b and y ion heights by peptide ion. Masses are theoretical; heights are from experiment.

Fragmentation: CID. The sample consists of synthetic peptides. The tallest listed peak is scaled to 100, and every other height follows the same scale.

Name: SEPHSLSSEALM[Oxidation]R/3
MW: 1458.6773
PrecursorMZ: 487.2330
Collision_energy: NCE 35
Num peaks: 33
175.119 11 y1
217.082 20 b2
218.123 4 y3(2+)
226.100 1 b4(2+)
253.641 5 y4(2+)
318.163 1 y5(2+)
322.154 11 y2
326.158 4 b6(2+)
361.679 10 y6(2+)
369.674 4 b7(2+)
405.195 10 y7(2+)
413.190 8 b8(2+)
435.238 34 y3
451.194 9 b4
461.737 4 y8(2+)
477.712 100 b9(2+)
505.253 3 y9(2+)
506.276 38 y4
513.230 17 b10(2+)
538.226 2 b5
569.772 7 b11(2+)
622.309 90 y11(2+)
635.318 12 y5
643.290 6 b12(2+)
651.310 6 b6
722.350 7 y6
738.342 9 b7
809.382 6 y7
825.374 3 b8
922.466 1 y8
954.416 4 b9
1009.498 1 y9
1025.453 2 b10

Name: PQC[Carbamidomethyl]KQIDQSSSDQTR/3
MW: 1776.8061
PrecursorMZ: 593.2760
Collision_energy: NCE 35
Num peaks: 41
175.119 2 y1
202.616 1 y3(2+)
226.119 17 b2
257.626 1 b4(2+)
276.167 3 y2
321.655 1 b5(2+)
347.162 1 y6(2+)
378.197 7 b6(2+)
386.149 11 b3
390.678 1 y7(2+)
404.225 24 y3
435.711 70 b7(2+)
454.707 5 y8(2+)
499.740 13 b8(2+)
512.221 3 y9(2+)
514.244 9 b4
519.252 17 y4
543.256 12 b9(2+)
568.763 7 y10(2+)
586.772 2 b10(2+)
606.284 36 y5
630.288 4 b11(2+)
642.303 5 b5
687.801 23 b12(2+)
693.316 56 y6
696.839 11 y12(2+)
751.831 3 b13(2+)
755.387 8 b6
776.855 100 y13(2+)
780.348 63 y7
802.354 1 b14(2+)
840.884 16 y14(2+)
870.414 16 b7
908.407 31 y8
998.472 2 b8
1023.434 15 y9
1085.504 1 b9
1136.518 1 y10
1172.536 1 b10
1259.568 1 b11
1264.576 1 y11

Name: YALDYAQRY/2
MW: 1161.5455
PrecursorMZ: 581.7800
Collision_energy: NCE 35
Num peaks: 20
182.081 4 y1
235.108 65 b2
269.143 1 y4(2+)
338.182 29 y2
348.192 18 b3
350.674 2 y5(2+)
463.219 44 b4
464.730 50 y7(2+)
466.241 45 y3
491.243 70 b8(2+)
500.248 3 y8(2+)
537.278 79 y4
626.282 27 b5
697.319 17 b6
700.341 79 y5
815.368 98 y6
825.378 13 b7
928.452 100 y7
981.479 13 b8
999.489 10 y8

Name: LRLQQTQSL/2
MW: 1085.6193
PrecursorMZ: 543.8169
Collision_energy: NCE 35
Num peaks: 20
219.134 47 y2
256.171 1 b4(2+)
270.192 19 b2
320.200 1 b5(2+)
347.193 10 y3
370.724 4 b6(2+)
383.277 7 b3
434.754 22 b7(2+)
448.240 30 y4
478.270 71 b8(2+)
487.275 8 y8(2+)
511.335 43 b4
576.299 19 y5
639.394 56 b5
704.357 4 y6
740.441 30 b6
817.441 24 y7
868.500 100 b7
955.532 7 b8
973.543 1 y8

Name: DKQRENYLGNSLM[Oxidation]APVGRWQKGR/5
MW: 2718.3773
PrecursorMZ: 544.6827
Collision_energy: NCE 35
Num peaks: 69
163.436 1 y4(3+)
175.119 2 y1
225.463 1 y5(3+)
232.140 1 y2
244.129 1 b2
264.648 1 b4(2+)
277.496 1 y6(3+)
296.503 1 y7(3+)
312.151 1 b7(3+)
329.526 1 y8(3+)
349.845 1 b8(3+)
360.235 1 y3
372.188 1 b3
385.556 1 y10(3+)
386.191 8 b6(2+)
406.867 1 b10(3+)
415.741 1 y6(2+)
434.568 20 y11(3+)
435.878 21 b11(3+)
444.252 8 y7(2+)
467.723 6 b7(2+)
472.263 5 y12(3+)
473.572 6 b12(3+)
488.294 2 y4
493.786 5 y8(2+)
501.273 8 y13(3+)
524.265 12 b8(2+)
542.312 1 y9(2+)
552.775 3 b9(2+)
558.295 4 y15(3+)
577.831 34 y10(2+)
578.614 34 b15(3+)
609.797 8 b10(2+)
650.344 10 y17(3+)
651.348 100 y11(2+)
653.313 60 b11(2+)
657.331 2 b5
674.373 4 y5
682.678 1 b18(3+)
688.358 1 y18(3+)
707.890 2 y12(2+)
709.855 23 b12(2+)
731.372 1 y19(3+)
744.704 2 b19(3+)
751.406 3 y13(2+)
771.374 1 b6
783.372 19 b13(2+)
783.406 19 y20(3+)
787.390 1 b20(3+)
808.428 1 y14(2+)
818.891 11 b14(2+)
830.474 1 y6
836.939 1 y15(2+)
867.417 1 b15(2+)
868.791 1 y22(3+)
887.496 1 y7
893.481 1 y16(2+)
934.438 1 b7
945.462 1 b17(2+)
986.564 1 y8
1023.513 1 b18(2+)
1047.522 1 b8
1083.617 1 y9
1096.555 1 y19(2+)
1104.543 1 b9
1116.553 1 b19(2+)
1154.654 1 y10
1174.606 1 y20(2+)
1218.586 1 b10

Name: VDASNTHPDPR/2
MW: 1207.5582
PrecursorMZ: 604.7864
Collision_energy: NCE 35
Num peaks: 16
175.119 2 y1
272.172 71 y2
387.199 1 y3
418.704 1 y7(2+)
462.220 1 y8(2+)
484.251 4 y4
487.215 1 b5
497.739 10 y9(2+)
588.262 3 b6
621.310 1 y5
722.358 1 y6
725.321 7 b7
836.401 1 y7
923.433 1 y8
937.401 100 b9
1109.497 1 y10

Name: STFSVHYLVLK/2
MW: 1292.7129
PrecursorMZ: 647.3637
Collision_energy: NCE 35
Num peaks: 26
189.087 1 b2
260.197 11 y2
318.210 9 y5(2+)
330.161 1 b6(2+)
336.155 2 b3
359.265 9 y3
386.739 6 y6(2+)
423.187 6 b4
436.274 5 y7(2+)
468.235 4 b8(2+)
472.349 10 y4
479.790 14 y8(2+)
517.769 5 b9(2+)
522.256 4 b5
553.324 100 y9(2+)
603.848 6 y10(2+)
635.413 33 y5
659.315 8 b6
772.472 71 y6
822.378 8 b7
871.540 22 y7
935.462 13 b8
958.572 31 y8
1034.531 24 b9
1105.641 16 y9
1147.615 18 b10

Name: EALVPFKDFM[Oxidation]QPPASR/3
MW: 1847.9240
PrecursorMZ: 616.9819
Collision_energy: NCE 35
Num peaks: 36
175.119 1 y1
201.087 1 b2
215.624 1 y4(2+)
262.151 1 y2
264.150 1 y5(2+)
314.171 4 b3
328.180 1 y6(2+)
393.231 1 b7(2+)
401.697 1 y7(2+)
413.239 5 b4
430.241 1 y4
450.745 1 b8(2+)
475.232 1 y8(2+)
510.292 1 b5
524.279 1 b9(2+)
527.294 5 y5
532.745 1 y9(2+)
596.793 1 y10(2+)
597.797 3 b10(2+)
655.352 1 y6
657.361 1 b6
670.327 1 y11(2+)
710.352 2 b12(2+)
718.853 100 y12(2+)
768.387 7 y13(2+)
785.456 1 b7
794.397 1 b14(2+)
802.388 1 y7
824.929 5 y14(2+)
860.448 1 y15(2+)
900.483 1 b8
949.456 1 y8
1047.551 1 b9
1064.483 1 y9
1194.586 1 b10
1322.645 1 b11

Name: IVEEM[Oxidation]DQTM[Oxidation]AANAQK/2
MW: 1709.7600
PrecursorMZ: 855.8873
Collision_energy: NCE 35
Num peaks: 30
275.171 10 y2
342.202 8 b3
346.208 25 y3
460.251 82 y4
471.245 11 b4
489.737 1 y9(2+)
531.289 50 y5
547.251 1 y10(2+)
602.326 65 y6
618.280 12 b5
620.768 9 y11(2+)
685.290 29 y12(2+)
733.307 37 b6
749.361 100 y7
749.811 100 y13(2+)
799.345 16 y14(2+)
850.409 4 y8
861.366 8 b7
962.414 17 b8
978.467 33 y9
1093.494 59 y10
1109.449 34 b9
1180.486 31 b10
1240.530 33 y11
1251.523 70 b11
1365.566 32 b12
1369.572 25 y12
1436.603 30 b13
1498.615 10 y13
1564.662 24 b14

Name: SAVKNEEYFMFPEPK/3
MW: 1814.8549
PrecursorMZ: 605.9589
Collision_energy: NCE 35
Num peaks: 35
187.108 1 y3(2+)
235.634 1 y4(2+)
244.166 22 y2
258.145 5 b3
309.168 5 y5(2+)
315.166 2 b6(2+)
373.208 6 y3
374.689 13 y6(2+)
386.240 7 b4
448.223 39 y7(2+)
461.219 21 b8(2+)
470.261 79 y4
500.283 8 b5
534.753 79 b9(2+)
594.276 7 y9(2+)
600.274 2 b10(2+)
617.329 100 y5
629.325 3 b6
673.808 76 b11(2+)
715.818 3 y11(2+)
722.334 5 b12(2+)
748.370 86 y6
758.368 24 b7
779.866 46 y12(2+)
786.856 60 b13(2+)
829.400 31 y13(2+)
835.382 5 b14(2+)
895.438 29 y7
921.431 52 b8
1058.502 4 y8
1068.500 24 b9
1187.544 1 y9
1199.540 9 b10
1316.587 1 y10
1346.609 3 b11